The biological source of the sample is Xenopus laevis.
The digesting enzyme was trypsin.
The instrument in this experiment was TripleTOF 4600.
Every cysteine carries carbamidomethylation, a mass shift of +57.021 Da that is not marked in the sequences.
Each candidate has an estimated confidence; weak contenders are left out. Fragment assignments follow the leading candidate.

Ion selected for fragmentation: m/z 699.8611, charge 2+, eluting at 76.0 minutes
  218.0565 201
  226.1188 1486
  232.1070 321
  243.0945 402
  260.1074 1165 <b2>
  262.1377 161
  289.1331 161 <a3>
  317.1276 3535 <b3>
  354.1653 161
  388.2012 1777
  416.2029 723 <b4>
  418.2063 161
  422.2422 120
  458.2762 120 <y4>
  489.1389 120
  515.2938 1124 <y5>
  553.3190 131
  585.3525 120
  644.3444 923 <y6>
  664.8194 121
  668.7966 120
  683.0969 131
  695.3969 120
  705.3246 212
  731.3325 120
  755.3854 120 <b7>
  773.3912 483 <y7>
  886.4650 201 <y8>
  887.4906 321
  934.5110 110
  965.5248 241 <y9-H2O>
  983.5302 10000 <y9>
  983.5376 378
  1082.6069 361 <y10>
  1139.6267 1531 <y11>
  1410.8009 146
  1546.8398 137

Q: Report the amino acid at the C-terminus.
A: R, that is, arginine.

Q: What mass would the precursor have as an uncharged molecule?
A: The value is 1397.708 Da, the product of (m/z − 1.00728) and 2.

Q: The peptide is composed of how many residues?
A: Residues: 13.

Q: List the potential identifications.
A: VCGVPIEEGPVSR
Confidence: 99%